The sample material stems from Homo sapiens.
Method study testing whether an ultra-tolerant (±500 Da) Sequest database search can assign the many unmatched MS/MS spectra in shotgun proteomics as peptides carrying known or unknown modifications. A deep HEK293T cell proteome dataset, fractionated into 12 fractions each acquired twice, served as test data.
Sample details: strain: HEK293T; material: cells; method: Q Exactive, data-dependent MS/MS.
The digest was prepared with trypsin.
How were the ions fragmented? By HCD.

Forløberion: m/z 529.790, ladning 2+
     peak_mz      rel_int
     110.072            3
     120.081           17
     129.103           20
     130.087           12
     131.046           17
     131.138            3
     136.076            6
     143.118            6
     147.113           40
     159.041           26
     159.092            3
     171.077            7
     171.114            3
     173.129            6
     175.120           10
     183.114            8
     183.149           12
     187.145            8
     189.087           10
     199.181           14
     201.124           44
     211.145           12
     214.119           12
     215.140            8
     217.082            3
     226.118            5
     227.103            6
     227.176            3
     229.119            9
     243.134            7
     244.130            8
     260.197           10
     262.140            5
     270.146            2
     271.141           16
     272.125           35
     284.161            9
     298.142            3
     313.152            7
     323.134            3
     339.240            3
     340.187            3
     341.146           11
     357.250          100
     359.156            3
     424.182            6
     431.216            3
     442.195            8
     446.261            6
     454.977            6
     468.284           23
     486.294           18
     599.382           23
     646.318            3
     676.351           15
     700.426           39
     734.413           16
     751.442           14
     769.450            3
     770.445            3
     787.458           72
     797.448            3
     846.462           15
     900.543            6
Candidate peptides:
1. (+43.01)-DLSTIEPLK (toss-up)
2. (+43.01)-DISTLEPLK (toss-up)
The sequence fits with Ile and with Leu.
Peaks accounted for for the leading candidate: 357.250 is y3, 787.458 is y7, 201.124 is int(LS), 147.113 is y1, 700.426 is y6, 272.125 is b2, 159.041 is b1, 599.382 is y5, 468.284 is y4-H2O, 129.103 is y1-H2O, 486.294 is y4, 131.046 is a1, 211.145 is int(PL), 183.149 is int(PL-CO), 130.087 is y1-NH3, 341.146 is b3-H2O, 189.087 is int(ST), 260.197 is y2, 244.130 is a2, 442.195 is b4-H2O, 215.140 is int(TI), 183.114 is int(LS-H2O), 187.145 is int(TI-CO), 171.077 is int(ST-H2O), 243.134 is int(IE), 173.129 is int(LS-CO), 900.543 is y8, 227.103 is int(EP), 339.240 is y3-H2O, 359.156 is b3, 340.187 is int(IEP), 431.216 is int(STIE), 769.450 is y7-H2O